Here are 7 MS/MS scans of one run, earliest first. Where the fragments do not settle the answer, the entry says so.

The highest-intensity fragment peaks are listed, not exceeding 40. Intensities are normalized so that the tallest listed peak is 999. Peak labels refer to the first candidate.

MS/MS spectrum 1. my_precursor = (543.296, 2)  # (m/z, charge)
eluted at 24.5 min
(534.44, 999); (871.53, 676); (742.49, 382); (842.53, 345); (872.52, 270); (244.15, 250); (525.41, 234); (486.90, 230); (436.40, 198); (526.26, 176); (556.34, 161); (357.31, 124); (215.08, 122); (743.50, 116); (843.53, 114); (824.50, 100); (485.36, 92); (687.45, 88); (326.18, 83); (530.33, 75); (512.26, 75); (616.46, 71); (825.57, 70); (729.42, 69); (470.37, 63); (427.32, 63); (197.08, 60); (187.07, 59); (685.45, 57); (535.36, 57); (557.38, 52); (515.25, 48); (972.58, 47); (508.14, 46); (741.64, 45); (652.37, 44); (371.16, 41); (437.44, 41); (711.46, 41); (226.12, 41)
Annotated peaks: a2 187.07, b2-H2O 197.08, b2 215.08, y2-H2O 226.12, y2 244.15, b3-H2O 326.18, y3 357.31, y8-H2O++ 427.32, y8++ 436.40, y4 485.36, y9++ 486.90, b5-H2O 512.26, b5 530.33, parent-H2O++ 534.44, y5 556.34, y5 isotope 557.38, y6 685.45, b7-H2O 711.46, b7 729.42, y7 742.49, y7 isotope 743.50, b8-H2O 824.50, b8 842.53, b8 isotope 843.53, y8 871.53, y8 isotope 872.52, y9 972.58
Sequence: LTEGEAQIPK
Assignment confidence: almost certain
Modifications: none
Monoisotopic mass: 1084.5764 Da

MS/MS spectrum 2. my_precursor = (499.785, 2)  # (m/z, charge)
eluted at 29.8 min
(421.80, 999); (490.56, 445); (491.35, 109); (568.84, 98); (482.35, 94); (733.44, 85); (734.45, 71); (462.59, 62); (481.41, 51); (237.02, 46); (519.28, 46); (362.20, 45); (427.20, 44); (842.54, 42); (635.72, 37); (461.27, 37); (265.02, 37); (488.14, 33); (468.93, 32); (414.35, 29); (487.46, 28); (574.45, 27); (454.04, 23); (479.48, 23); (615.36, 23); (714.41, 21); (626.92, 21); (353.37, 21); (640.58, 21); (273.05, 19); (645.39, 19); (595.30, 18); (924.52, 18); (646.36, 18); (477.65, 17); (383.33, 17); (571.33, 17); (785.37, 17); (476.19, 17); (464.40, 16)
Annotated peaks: b4 353.37, y8++ 421.80, b5 482.35, parent-H2O++ 490.56, y8 842.54
Sequence: GVPVEASLAR
Assignment confidence: more likely than not

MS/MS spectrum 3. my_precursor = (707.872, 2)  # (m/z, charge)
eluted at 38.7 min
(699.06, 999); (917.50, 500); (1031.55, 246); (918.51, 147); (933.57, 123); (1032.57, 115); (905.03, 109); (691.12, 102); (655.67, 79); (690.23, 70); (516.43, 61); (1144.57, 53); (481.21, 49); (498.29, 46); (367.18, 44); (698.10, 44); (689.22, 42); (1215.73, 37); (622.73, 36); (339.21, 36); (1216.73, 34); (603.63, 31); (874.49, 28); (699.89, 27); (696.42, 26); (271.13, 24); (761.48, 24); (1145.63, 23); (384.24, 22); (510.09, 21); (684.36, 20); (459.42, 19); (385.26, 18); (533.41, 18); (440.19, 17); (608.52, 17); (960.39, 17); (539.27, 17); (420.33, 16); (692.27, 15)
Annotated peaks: b3 271.13, b4-NH3 367.18, b4 384.24, y4 420.33, b5-NH3 481.21, b5 498.29, y5 533.41, a7 696.42, parent-H2O++ 699.06, y9 917.50, y9 isotope 918.51, y10 1031.55, y10 isotope 1032.57, y11 1144.57, y11 isotope 1145.63, y12 1215.73, y12 isotope 1216.73
Sequence: QAAINPEGTIMAAK
Assignment confidence: almost certain
Modifications: none
Monoisotopic mass: 1413.7286 Da

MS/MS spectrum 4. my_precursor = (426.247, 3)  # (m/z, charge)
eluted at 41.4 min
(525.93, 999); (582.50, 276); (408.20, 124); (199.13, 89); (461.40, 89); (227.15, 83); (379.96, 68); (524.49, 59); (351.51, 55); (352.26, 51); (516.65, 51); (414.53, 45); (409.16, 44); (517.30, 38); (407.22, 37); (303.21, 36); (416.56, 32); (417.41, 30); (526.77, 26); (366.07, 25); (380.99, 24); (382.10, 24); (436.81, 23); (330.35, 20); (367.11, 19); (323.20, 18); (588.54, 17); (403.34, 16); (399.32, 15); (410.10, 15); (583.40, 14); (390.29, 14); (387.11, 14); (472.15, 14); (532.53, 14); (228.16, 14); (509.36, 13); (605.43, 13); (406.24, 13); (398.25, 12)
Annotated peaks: a2 199.13, b2 227.15, y2 303.21, y6++ 330.35, y7++ 379.96, y8++ 461.40, y9++ 525.93, y10++ 582.50
Sequence: ILEYVGAIDKR
Assignment confidence: almost certain
Modifications: none
Monoisotopic mass: 1275.7187 Da

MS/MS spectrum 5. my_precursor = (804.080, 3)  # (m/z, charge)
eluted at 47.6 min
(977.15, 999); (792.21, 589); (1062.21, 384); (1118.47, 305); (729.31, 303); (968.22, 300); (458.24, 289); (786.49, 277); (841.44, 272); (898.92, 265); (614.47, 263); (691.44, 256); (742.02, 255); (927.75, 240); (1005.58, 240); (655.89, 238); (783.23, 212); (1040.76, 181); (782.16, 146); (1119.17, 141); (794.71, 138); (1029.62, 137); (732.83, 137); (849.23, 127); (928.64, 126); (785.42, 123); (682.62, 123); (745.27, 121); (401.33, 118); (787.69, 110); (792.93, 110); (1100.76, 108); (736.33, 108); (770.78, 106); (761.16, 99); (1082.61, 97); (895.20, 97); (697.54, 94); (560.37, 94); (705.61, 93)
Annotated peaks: y3 401.33, y4 458.24, y6 614.47, b13++ 655.89, b14++ 691.44, y7 729.31, b15++ 742.02, b17++ 841.44, b18++ 898.92, b19++ 927.75, b9 or b20-H2O++ 968.22, b20++ 977.15, b21++ 1005.58, y10 1029.62, b22++ 1062.21, y11-H2O 1082.61, y11 1100.76, b23++ 1118.47
Sequence: VNVSEPDRAEAAAATQADGVGLLR
Assignment confidence: highly likely
Modifications: none
Monoisotopic mass: 2409.2248 Da

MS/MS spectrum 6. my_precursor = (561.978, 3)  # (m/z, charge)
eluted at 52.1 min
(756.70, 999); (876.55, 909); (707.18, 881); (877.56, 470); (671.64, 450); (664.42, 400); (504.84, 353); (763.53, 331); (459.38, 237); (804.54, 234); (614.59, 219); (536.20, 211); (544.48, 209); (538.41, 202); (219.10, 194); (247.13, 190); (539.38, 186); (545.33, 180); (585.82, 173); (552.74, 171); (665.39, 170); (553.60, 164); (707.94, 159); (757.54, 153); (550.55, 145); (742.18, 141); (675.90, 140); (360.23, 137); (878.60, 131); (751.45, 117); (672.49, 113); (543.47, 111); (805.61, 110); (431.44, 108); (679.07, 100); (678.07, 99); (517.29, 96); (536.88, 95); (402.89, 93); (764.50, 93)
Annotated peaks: y6++ 402.89, y7++ 459.38, y14+++ 504.84, y9++ 536.20, y15+++ or b6-H2O 538.41, y11++ or b13++ 614.59, y12++ 671.64, b14-H2O++ 679.07, y13++ or y5 707.18, y14++ 756.70, y6 804.54, y6 isotope 805.61
Sequence: ATVANVGPGLPHIFYK
Assignment confidence: highly likely
Modifications: none
Monoisotopic mass: 1682.9144 Da

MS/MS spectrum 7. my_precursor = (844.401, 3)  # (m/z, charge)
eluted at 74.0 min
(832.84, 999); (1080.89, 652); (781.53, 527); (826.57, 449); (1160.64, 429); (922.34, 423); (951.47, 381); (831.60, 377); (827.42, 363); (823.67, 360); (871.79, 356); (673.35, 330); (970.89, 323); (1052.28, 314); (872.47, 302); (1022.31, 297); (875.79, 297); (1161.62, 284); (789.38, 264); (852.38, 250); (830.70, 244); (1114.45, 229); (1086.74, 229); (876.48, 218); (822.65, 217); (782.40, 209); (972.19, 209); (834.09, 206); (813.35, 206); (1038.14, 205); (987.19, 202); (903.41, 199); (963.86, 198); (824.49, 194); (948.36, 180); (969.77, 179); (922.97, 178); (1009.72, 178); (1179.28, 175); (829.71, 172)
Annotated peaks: b6 789.38, y14++ 823.67, b15-H2O++ 831.60, y6 852.38, y15++ 871.79, y16++ 922.34, y7 951.47, b19++ 1114.45, b20++ 1179.28
Sequence: YYLTFTPFSSSNTAVAYQWER
Assignment confidence: highly likely
Modifications: none
Monoisotopic mass: 2530.1805 Da

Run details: The protease here was trypsin. Spectra were acquired by CID fragmentation; the instrument was LTQ Orbitrap Velos. MS2 resolution: low (0.5 m/z tolerance).